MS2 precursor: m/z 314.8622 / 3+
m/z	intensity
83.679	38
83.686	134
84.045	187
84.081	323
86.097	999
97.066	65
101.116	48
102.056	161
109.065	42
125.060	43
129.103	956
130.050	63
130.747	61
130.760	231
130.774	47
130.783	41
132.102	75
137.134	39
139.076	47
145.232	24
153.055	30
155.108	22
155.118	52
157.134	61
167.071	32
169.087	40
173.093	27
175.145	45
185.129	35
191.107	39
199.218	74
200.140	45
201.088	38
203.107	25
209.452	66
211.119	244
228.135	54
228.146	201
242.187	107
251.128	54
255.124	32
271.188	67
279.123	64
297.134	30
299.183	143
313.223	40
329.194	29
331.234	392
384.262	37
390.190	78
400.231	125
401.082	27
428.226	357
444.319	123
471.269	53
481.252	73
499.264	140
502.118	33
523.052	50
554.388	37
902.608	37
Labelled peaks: 132.102 [y1 +L] | 331.234 [y3 +KA] | 444.319 [y4 +I] | 228.146 [b2 +AR] | 299.183 [b3 +A] | 428.226 [b4 +E] | 499.264 [b5 +A] | 185.129 [y2-H2O] | 313.223 [y3-H2O] | 211.119 [b2-NH3] | 481.252 [b5-H2O] | 271.188 [a3] | 400.231 [a4] | 471.269 [a5] | 173.093 [int. AE-CO] | 200.140 [int. KA] | 201.088 [int. AE] | 242.187 [int. IK] | 384.262 [int. AIKA] | 84.045 [Imm-E-H2O] | 84.081 [Imm-K-NH3] | 86.097 [Imm-L/I] | 102.056 [Imm-E]
Assignment: ARAEAIKAL (confidence 0.99)
Modified residues: none | Calculated monoisotopic mass: 941.5658 Da | Mass error: -1.1 ppm | Cleavages seen: 6 of 8 | Source protein: Large ribosomal subunit protein eL29 (RPL29, P47914) | Residues: 67-75 | Taxon: Homo sapiens | Neutral mass: 941.565 Da | Order taken from the database: A1-R2, K7-A8

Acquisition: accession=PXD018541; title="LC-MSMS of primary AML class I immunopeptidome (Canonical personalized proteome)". The origin of the sample is Homo sapiens. Enzyme field: none; sample not digested. MS/MS acquired on Q Exactive HF.